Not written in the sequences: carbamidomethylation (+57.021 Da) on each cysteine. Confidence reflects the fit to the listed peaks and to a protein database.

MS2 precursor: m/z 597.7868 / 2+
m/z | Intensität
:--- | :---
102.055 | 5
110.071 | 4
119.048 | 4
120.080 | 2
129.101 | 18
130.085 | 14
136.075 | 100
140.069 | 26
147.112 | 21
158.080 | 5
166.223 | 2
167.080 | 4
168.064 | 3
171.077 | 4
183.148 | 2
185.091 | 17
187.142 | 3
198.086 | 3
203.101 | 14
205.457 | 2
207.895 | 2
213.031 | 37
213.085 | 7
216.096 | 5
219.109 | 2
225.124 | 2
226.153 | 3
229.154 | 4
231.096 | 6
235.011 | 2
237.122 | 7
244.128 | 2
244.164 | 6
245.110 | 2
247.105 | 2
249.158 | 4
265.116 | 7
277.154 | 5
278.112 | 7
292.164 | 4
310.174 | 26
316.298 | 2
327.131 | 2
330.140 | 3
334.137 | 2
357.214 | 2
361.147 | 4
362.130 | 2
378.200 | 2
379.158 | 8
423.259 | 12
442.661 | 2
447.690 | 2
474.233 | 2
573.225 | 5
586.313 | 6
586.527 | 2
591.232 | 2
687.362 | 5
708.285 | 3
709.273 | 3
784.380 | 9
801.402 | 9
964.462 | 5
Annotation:
147.11	y1 +K
310.17	y2 +Y
423.26	y3 +I
586.31	y4 +Y
687.36	y5 +T
801.40	y6 +N
964.46	y7 +Y
231.10	b2 +ET
129.10	y1-H2O
130.09	y1-NH3
292.16	y2-H2O
784.38	y6-NH3
474.23	y7-NH3²⁺
213.09	b2-H2O
591.23	b5-H2O
102.06	a1
203.10	a2
198.09	int. NT-H2O
216.10	int. NT
237.12	int. TY-CO
247.11	int. TY-H2O
249.16	int. YI-CO
265.12	int. TY
277.15	int. YI
278.11	int. YN
361.15	int. TYN-H2O
378.20	int. TYI
379.16	int. TYN
136.08	immonium Y
Peptide candidates:
* ETYNTYIYK, firm, 99%
Chemical formula: C56H79N11O18
Calculated mass: 1193.5605 Da
Precursor error: -1.2 ppm
Share of listed intensity explained: 65%
Backbone bonds with an ion: 7 of 8
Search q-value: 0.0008

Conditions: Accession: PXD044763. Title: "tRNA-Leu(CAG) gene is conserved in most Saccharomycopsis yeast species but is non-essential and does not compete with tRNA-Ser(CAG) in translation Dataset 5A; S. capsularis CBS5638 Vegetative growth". The sample was taken from Saccharomycopsis capsularis. Sample conditions: strain: CBS5638; material: cells; time: 3 days (vegetative growth); medium: YPD agar. Cleavage enzyme: trypsin. Instrument of acquisition: Q Exactive. Charge deconvolution was applied to those fragments whose charge was readable.